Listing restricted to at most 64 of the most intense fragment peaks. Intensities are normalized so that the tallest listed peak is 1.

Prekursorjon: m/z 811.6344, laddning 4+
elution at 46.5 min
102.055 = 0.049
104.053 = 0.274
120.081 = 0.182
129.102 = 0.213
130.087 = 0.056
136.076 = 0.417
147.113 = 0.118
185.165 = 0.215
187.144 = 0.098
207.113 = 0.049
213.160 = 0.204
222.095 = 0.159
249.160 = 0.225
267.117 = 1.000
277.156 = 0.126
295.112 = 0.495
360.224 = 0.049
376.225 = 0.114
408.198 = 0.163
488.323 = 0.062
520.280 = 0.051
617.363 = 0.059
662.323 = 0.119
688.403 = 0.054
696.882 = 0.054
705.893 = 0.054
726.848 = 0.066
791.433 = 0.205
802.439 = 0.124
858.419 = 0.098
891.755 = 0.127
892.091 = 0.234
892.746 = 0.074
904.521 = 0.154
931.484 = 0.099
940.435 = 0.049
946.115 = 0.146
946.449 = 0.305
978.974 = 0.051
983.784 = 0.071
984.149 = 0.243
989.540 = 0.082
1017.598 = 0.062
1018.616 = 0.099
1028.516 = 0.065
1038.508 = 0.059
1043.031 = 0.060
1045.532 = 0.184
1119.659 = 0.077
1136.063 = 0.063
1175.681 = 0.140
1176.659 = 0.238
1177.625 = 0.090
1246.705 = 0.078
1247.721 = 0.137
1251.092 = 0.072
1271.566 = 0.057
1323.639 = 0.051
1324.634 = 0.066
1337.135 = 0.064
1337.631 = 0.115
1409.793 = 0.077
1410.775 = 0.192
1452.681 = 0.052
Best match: MYLYTADDWKYDLLEFMNENAEKNVK (99%)
Modified residues: none
Error: +4.5 ppm
Explained intensity: 63%
Bonds covered: 17 of 25
Protein match: Leucine--tRNA ligase (leuS, Q6LZD2)
Residues: 850-875
Protein's organism: Methanococcus maripaludis
Observed mass: 3242.508 Da
Order not fixed by the main ion series: M1-Y2, T5-A6, Y11-L14, F16-M17, N24-V25
Fragment annotation:
- 147.113: y1
- 360.224: y3
- 488.323: y4
- 617.363: y5
- 688.403: y6
- 802.439: y7
- 931.484: y8
- 1045.532: y9
- 1323.639: y11
- 662.323: y11^2
- 1452.681: y12
- 726.848: y12^2
- 978.974: y16^2
- 1043.031: y17^2
- 1136.063: y18^2
- 1251.092: y20^2
- 1337.135: y22^2
- 891.755: y22^3
- 946.115: y23^3
- 295.112: b2
- 408.198: b3
- 129.102: y1-18
- 130.087: y1-17
- 1028.516: y9-17
- 267.117: a2
- 249.160: internal-YL-28
- 277.156: internal-YL
- 102.055: Imm-E
- 104.053: Imm-M
- 120.081: Imm-F
- 136.076: Imm-Y
- 892.091: y22^3 13C
- 946.449: y23^3 13C
- 1324.634: y11 13C
- 1337.631: y22^2 13C
Probable second peptide in the scan: IVYAGTLLGTIEMIK, 2+, precursor 811.47. Ions: b2 213.160, b3 376.225, y4 520.280, y7 791.433, y8 904.521, y9 1017.598, y11 1175.681, y12 1246.705

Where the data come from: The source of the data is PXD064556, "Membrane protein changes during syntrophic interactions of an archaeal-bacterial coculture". Species listed for the study: Nitratidesulfovibrio vulgaris str. Hildenborough and Methanococcus maripaludis S2. Sample details: treatment: monoculture; material: whole cells; medium: CCMA medium, anaerobic, 37 °C; time: stationary phase. Digested with trypsin. Instrument: Orbitrap Exploris 480, HCD.